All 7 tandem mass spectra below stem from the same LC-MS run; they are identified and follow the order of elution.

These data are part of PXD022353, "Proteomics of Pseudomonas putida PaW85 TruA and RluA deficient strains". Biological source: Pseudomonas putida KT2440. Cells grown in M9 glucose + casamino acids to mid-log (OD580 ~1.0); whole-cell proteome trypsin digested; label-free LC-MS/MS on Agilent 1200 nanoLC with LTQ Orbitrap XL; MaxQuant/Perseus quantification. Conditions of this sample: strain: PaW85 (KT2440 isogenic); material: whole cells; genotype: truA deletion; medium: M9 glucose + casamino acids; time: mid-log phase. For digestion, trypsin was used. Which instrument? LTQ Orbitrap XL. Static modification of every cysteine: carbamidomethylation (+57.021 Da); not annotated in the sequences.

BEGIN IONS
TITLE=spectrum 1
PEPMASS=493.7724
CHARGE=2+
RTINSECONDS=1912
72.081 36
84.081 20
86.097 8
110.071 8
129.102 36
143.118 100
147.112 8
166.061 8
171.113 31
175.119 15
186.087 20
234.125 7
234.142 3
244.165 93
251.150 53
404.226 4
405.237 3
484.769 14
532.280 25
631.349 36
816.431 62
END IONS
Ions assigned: 175.119: y1; 404.226: y3; 532.280: y4; 631.349: y5; 816.431: y7; 171.113: b2; 143.118: a2; 484.769: prec-18(2+); 186.087: internal-GQ; 72.081: imm. V
Peptide: AVGQVQTQR (almost certain)
Precursor mass error: -0.2 ppm | Intensity explained: 58% | Organism: Pseudomonas putida | Neutral mass: 985.530 Da | Order taken from the database: A1-V2, G3-Q4, T7-Q8

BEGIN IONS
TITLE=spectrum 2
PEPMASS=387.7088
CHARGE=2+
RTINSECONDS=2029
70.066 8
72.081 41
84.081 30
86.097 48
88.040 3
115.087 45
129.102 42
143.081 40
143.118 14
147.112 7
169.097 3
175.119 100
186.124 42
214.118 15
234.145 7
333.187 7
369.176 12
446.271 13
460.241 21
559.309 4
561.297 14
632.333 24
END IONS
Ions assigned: 175.119: y1; 333.187: y3; 446.271: y4; 561.297: y5; 632.333: y6; 143.081: b2; 214.118: b3; 115.087: a2; 186.124: a3; 86.097: imm. L/I; 88.040: imm. D
Peptide: AAADISAR (almost certain)
Precursor mass error: -0.2 ppm | Intensity explained: 65% | Organism: Pseudomonas putida | Neutral mass: 773.403 Da | Order taken from the database: S6-A7

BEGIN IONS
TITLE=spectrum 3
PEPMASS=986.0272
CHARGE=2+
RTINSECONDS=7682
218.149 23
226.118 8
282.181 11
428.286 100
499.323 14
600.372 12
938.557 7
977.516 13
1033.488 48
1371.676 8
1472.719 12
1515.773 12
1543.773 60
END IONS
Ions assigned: 218.149: y2; 428.286: y4; 499.323: y5; 600.372: y6; 938.557: y9; 1033.488: b9; 1371.676: b12; 1472.719: b13; 1543.773: b14; 1515.773: a14; 977.516: prec-17(2+); 226.118: internal-PQ; 282.181: internal-API
Peptide: RLQASMTMNPQLTAPIAK (highly likely)
Precursor mass error: -2.2 ppm | Intensity explained: 100% | Organism: Pseudomonas putida | Neutral mass: 1970.040 Da | Order taken from the database: R1-N9, P10-L12, P15-I16, A17-K18

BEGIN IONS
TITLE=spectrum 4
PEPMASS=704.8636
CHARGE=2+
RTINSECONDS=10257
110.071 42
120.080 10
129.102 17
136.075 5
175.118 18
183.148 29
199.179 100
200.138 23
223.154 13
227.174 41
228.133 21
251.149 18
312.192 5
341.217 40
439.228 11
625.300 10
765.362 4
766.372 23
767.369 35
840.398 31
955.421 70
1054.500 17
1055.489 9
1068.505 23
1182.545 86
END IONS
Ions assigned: 175.118: y1; 439.228: y3; 625.300: y4; 840.398: y6; 955.421: y7; 1068.505: y8; 1182.545: y9; 227.174: b2; 341.217: b3; 199.179: a2; 200.138: internal-LN-28; 228.133: internal-LN; 136.075: imm. Y
Peptide: LLNLDNTWTYR (almost certain)
Precursor mass error: -1.4 ppm | Intensity explained: 68% | Organism: Pseudomonas putida | Neutral mass: 1407.713 Da | Order taken from the database: N6-T7, T9-Y10

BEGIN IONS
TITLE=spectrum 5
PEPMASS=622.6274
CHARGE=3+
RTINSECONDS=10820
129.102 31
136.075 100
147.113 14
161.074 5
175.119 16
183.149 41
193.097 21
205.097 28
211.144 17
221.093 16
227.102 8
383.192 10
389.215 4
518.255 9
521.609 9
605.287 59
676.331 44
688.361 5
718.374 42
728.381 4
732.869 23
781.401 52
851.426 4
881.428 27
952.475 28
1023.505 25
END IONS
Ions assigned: 147.113: y1; 389.215: y4; 518.255: y5; 605.287: y6; 718.374: y7; 881.428: y8; 952.475: y9; 1023.505: y10; 129.102: y1-18; 161.074: a2; 227.102: internal-PE; 383.192: internal-PEGV; 136.075: imm. Y
Peptide: GMNASPEGVAAYLSENAGK (highly likely)
Precursor mass error: -1.2 ppm | Intensity explained: 56% | Organism: Pseudomonas putida | Neutral mass: 1864.860 Da | Order taken from the database: G1-V9, N16-G18

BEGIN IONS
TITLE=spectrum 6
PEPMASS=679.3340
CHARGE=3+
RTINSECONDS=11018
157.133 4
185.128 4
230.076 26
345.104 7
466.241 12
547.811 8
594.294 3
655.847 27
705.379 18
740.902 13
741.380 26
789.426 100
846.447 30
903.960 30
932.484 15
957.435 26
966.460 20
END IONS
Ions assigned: 547.811: y9(2+); 655.847: y11(2+); 705.379: y12(2+); 740.902: y13(2+); 789.426: y14(2+); 846.447: y15(2+); 903.960: y16(2+); 230.076: b2; 345.104: b3
Peptide: NDDNPAVTDRFELFIGGR (highly likely)
Precursor mass error: +2.1 ppm | Intensity explained: 70% | Organism: Pseudomonas putida | Neutral mass: 2034.980 Da | Order taken from the database: N1-D2, T8-D9, R10-R18

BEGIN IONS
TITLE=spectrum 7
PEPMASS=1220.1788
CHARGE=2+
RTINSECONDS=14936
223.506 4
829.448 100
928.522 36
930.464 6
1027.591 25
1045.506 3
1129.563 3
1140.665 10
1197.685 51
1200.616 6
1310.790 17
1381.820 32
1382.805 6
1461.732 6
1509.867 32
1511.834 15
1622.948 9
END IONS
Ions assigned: 829.448: y9; 928.522: y10; 1027.591: y11; 1140.665: y12; 1197.685: y13; 1310.790: y14; 1381.820: y15; 1509.867: y16; 1622.948: y17; 930.464: b10; 1129.563: b12; 1511.834: b16
Peptide: FGLQGGDAALQALGLVVPAAAGSTVR (highly likely)
Precursor mass error: +6.1 ppm | Intensity explained: 93% | Organism: Pseudomonas putida | Neutral mass: 2438.343 Da | Order taken from the database: F1-A9, P18-R26